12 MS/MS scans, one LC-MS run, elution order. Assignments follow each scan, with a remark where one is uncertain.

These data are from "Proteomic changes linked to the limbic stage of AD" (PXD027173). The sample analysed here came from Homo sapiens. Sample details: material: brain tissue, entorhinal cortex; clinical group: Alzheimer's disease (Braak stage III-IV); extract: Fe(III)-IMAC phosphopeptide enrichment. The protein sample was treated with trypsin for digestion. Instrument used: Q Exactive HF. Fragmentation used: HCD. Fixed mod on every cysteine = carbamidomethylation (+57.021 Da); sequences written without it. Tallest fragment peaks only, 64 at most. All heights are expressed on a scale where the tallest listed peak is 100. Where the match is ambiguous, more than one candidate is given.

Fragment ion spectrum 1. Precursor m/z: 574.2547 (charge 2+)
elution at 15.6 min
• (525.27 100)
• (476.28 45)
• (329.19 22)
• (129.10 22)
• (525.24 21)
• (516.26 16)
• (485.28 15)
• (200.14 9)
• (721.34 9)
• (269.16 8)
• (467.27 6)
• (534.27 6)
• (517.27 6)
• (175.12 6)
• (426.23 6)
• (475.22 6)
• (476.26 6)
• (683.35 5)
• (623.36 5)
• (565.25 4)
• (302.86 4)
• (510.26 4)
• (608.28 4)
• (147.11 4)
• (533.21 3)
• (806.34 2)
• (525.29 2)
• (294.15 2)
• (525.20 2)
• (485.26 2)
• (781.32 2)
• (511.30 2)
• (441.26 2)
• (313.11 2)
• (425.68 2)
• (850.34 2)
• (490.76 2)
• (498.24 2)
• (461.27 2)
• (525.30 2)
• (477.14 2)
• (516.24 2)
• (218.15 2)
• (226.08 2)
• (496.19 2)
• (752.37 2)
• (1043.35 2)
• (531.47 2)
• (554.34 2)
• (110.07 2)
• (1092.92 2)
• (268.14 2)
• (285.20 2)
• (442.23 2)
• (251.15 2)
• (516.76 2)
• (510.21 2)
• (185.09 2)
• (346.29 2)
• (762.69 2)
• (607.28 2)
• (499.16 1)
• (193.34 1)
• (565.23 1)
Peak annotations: y1 +R = 175.12, y3 +PG = 329.19, y4 +S[Phospho] = 496.19, y8^2+ = 510.21, b2 +KR = 285.20, y5-H3PO4 = 511.30, b4-H3PO4 = 441.26, b5-H3PO4 = 554.34, b6-H3PO4 = 721.34, precursor-H3PO4^2+ = 525.27, precursor-H2O^2+ = 565.25
ID: KRS[Phospho]SLS[Phospho]PGR
Confidence in the match: weak
Other possibilities: KRSS[Phospho]LS[Phospho]PGR - weak
The doubt is over which residue is modified.
Protein: Probable ATP-dependent RNA helicase DDX23 (DDX23, Q9BUQ8)

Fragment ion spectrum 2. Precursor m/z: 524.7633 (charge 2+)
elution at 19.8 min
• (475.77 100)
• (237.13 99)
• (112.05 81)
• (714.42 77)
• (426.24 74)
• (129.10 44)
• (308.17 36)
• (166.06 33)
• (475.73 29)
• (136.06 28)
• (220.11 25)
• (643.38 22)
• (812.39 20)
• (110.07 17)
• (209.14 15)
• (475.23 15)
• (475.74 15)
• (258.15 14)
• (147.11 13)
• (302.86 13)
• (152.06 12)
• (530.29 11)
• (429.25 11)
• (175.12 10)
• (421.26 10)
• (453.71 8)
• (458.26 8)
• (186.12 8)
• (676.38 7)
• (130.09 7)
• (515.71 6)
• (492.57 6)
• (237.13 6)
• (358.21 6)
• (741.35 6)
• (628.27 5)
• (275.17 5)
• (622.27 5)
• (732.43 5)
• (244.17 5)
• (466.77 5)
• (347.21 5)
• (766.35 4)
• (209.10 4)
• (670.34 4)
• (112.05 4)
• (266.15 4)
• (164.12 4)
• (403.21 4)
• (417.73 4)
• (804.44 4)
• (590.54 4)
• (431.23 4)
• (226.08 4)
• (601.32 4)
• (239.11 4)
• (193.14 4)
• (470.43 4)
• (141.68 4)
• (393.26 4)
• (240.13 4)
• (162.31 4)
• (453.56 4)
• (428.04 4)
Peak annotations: none
ID: none found

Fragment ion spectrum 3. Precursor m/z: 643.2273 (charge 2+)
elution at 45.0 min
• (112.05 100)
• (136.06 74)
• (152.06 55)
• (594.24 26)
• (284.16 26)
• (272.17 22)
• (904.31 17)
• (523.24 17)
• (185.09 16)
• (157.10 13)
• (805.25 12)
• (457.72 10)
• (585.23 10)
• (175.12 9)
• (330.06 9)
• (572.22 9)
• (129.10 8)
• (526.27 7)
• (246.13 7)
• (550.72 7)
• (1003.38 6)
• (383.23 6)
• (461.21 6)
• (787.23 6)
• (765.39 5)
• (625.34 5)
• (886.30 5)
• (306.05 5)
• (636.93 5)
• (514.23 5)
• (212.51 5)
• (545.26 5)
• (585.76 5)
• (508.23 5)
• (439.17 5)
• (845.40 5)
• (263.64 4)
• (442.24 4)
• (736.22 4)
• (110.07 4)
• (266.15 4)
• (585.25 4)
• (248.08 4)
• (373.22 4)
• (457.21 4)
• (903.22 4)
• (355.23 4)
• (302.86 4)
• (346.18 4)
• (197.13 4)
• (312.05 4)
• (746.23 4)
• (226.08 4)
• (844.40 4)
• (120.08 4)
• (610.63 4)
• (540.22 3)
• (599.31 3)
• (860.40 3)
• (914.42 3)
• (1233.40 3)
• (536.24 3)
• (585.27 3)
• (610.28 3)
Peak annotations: none
ID: none found

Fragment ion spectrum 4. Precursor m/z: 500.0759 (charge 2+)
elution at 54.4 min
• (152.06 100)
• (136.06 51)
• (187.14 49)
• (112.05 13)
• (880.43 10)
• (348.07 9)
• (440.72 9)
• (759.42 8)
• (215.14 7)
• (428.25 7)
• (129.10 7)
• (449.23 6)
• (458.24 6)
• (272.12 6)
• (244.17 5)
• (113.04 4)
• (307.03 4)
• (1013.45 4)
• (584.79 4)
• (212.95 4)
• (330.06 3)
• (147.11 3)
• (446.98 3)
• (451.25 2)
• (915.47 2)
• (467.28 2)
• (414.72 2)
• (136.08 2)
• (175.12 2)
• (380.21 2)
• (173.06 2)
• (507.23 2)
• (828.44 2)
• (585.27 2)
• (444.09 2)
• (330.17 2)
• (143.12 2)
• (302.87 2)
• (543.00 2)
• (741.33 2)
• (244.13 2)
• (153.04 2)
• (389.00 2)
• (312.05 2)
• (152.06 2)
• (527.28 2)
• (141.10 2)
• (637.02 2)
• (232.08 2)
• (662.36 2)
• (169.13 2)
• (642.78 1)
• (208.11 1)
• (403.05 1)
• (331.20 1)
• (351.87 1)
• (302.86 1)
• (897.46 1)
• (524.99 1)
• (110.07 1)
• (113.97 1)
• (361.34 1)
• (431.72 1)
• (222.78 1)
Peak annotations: none
ID: unidentified

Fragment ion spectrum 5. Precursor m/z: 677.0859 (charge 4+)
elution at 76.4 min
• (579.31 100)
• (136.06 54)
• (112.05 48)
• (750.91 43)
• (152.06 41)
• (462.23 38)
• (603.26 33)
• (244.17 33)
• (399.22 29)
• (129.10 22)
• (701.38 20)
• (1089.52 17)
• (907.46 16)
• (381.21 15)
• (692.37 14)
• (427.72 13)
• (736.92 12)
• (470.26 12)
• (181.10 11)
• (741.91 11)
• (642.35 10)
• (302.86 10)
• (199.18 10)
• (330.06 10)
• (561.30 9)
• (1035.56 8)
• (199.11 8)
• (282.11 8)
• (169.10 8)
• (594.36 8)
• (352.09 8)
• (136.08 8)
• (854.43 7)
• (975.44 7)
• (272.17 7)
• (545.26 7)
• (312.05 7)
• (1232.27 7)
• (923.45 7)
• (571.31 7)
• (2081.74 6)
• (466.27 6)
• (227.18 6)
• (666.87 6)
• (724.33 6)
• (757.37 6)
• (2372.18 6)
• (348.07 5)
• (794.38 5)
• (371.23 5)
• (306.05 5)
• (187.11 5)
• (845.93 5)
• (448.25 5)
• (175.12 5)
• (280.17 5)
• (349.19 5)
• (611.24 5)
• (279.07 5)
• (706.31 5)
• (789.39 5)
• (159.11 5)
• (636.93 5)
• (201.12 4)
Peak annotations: none
ID: unidentified

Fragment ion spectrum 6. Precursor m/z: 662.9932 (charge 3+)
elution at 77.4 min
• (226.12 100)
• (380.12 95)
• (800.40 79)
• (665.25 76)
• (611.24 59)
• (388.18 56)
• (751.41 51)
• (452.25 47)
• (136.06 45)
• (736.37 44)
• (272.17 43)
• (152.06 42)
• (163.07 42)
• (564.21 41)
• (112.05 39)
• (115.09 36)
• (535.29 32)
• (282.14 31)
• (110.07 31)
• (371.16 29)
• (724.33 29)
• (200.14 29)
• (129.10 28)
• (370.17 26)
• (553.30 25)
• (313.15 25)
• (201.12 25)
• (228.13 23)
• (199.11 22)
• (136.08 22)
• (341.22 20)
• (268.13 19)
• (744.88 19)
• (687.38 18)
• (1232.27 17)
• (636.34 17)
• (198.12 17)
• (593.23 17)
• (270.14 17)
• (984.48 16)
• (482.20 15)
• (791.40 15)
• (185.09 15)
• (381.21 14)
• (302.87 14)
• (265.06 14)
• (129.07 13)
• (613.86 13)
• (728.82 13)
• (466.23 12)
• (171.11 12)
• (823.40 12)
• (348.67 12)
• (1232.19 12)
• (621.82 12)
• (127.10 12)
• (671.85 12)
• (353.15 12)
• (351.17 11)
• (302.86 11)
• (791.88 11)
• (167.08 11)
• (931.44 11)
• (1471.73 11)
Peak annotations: none
ID: no reliable match

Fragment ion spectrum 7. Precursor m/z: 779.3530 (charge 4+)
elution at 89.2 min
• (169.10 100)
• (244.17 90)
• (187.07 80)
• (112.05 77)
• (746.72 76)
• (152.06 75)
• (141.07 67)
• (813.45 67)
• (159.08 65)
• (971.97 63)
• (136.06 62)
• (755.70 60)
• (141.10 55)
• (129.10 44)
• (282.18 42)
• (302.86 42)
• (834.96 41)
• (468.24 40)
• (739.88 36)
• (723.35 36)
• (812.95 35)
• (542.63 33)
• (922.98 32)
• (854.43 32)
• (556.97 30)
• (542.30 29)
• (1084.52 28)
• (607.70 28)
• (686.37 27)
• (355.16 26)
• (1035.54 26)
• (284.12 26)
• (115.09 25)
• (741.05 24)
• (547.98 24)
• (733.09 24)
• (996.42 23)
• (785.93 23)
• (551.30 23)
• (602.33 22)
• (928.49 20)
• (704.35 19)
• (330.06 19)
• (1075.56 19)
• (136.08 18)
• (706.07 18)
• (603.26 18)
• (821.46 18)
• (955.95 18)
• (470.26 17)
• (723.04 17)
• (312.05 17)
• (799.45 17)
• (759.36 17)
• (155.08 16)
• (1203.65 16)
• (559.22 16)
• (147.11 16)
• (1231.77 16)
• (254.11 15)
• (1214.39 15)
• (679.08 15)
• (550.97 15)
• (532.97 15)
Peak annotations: none
ID: none found

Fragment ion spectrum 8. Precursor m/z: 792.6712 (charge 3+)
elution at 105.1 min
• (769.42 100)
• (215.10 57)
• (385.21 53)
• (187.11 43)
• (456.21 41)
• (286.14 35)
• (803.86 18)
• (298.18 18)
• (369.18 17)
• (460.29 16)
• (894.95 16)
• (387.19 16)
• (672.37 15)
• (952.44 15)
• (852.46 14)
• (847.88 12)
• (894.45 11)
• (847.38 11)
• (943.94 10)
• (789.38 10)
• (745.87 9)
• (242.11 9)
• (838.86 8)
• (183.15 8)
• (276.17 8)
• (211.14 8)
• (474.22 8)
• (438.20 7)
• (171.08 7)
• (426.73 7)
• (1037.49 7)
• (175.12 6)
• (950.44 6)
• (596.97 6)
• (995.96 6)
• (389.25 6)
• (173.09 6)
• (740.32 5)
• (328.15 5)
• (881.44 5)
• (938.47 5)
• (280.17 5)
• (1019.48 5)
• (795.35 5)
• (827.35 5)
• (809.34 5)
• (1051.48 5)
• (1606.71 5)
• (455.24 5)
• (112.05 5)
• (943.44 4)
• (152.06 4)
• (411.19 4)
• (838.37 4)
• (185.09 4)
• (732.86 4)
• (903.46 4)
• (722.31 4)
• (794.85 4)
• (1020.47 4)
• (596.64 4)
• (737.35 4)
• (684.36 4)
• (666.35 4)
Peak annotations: none
ID: unknown

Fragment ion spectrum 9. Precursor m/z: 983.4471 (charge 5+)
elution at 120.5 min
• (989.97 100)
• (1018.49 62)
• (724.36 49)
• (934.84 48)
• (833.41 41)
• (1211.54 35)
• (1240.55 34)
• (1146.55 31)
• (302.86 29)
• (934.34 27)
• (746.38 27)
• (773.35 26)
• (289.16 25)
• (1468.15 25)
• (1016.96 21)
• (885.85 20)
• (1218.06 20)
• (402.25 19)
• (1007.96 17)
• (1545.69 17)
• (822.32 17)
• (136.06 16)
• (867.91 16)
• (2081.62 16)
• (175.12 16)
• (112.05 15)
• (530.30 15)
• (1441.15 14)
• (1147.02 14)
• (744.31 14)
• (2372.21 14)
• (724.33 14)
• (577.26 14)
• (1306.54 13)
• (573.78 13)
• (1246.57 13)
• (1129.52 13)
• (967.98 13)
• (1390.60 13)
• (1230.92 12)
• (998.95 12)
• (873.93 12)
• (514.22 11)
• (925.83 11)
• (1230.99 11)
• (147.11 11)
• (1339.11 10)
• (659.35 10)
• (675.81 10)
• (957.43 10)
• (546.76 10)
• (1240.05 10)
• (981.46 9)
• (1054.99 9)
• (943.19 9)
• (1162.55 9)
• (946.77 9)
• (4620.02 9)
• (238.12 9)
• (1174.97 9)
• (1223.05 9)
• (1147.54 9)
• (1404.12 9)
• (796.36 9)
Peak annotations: none
ID: unknown

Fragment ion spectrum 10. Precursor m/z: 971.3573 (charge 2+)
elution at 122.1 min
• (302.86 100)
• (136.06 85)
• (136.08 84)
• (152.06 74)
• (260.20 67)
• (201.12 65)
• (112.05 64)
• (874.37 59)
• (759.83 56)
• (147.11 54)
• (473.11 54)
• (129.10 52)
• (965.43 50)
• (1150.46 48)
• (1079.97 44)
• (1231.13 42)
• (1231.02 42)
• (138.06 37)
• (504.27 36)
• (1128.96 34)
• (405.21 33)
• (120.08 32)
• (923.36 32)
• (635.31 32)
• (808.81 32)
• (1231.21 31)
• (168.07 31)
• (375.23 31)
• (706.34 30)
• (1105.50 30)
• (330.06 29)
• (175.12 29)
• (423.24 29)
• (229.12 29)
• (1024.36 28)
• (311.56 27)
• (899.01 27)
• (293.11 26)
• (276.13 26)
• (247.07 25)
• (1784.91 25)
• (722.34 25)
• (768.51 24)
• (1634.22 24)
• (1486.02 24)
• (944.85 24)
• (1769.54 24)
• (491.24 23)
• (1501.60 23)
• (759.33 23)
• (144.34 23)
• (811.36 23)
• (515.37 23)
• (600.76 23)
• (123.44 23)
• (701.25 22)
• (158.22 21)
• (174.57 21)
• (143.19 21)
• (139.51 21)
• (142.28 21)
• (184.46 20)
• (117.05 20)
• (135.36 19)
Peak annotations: none
ID: unknown

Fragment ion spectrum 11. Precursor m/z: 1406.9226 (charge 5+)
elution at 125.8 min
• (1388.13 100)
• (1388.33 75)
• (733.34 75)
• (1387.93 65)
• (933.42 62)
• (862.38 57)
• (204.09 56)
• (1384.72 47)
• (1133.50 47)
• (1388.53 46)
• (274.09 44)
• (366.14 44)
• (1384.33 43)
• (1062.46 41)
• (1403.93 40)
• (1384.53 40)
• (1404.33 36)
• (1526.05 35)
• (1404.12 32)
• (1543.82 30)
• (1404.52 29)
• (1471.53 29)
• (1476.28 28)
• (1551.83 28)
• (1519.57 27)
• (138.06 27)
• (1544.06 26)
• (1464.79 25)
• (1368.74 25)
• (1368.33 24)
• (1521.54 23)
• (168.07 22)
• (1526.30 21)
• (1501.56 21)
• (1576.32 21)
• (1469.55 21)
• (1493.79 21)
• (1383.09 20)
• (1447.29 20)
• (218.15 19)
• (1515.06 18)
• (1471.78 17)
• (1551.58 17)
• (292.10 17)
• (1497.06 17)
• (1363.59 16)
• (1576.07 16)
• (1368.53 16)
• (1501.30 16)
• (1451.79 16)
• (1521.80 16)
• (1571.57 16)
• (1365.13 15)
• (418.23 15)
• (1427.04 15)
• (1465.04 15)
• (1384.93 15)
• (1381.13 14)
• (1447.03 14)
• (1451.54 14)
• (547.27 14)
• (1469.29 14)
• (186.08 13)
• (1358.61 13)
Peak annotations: none
ID: unidentified

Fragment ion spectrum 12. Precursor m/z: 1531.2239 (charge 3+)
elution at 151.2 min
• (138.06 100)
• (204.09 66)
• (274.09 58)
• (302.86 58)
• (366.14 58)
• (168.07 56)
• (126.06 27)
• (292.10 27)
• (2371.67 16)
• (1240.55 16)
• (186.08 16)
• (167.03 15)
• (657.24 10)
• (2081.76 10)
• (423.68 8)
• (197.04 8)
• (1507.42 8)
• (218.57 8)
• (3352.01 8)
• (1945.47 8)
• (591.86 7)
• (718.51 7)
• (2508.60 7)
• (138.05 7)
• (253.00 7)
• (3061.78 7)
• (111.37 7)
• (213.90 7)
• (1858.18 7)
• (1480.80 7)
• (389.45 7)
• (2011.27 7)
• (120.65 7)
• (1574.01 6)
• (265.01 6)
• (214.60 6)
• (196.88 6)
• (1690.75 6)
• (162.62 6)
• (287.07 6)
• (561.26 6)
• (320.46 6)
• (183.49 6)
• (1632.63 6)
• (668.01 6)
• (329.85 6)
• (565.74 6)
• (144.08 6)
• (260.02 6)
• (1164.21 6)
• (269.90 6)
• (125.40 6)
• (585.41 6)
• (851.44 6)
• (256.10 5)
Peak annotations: none
ID: unidentified